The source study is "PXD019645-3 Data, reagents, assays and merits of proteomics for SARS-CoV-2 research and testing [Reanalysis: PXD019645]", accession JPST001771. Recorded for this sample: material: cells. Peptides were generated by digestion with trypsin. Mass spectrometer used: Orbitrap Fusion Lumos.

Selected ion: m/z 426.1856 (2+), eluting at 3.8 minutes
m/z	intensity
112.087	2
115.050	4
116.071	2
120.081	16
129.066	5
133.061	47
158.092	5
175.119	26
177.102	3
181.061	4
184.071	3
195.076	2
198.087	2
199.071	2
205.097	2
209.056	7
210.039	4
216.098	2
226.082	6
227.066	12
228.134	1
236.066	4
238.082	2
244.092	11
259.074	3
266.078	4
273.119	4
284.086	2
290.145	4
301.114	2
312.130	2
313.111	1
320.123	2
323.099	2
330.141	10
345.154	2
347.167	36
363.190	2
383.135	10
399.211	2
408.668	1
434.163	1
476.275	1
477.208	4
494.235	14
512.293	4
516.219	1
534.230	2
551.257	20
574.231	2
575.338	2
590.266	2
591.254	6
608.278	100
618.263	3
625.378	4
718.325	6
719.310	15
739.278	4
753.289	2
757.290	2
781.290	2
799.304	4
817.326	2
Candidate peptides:
* DQGGFGDR (prob. 99%)
Chemical formula: C34H50N12O14; Calculated monoisotopic mass: 850.3569 Da; Share of listed intensity explained: 68%; Backbone bonds with an ion: 6 of 7; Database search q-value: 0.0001; Observed mass: 850.357 Da
Peak assignments: 175.12: y1 | 290.15: y2 | 347.17: y3 | 494.24: y4 | 551.26: y5 | 608.28: y6 | 244.09: b2 | 301.11: b3 | 158.09: y1-NH3 | 330.14: y3-NH3 | 477.21: y4-NH3 | 534.23: y5-NH3 | 590.27: y6-H2O | 591.25: y6-NH3 | 718.33: y7-H2O | 719.31: y7-NH3 | 226.08: b2-H2O | 227.07: b2-NH3 | 284.09: b3-NH3 | 216.10: a2 | 273.12: a3 | 115.05: GG internal | 177.10: GF-CO internal | 205.10: GF internal | 320.12: FGD internal | 112.09: R-NH3 immonium | 120.08: F immonium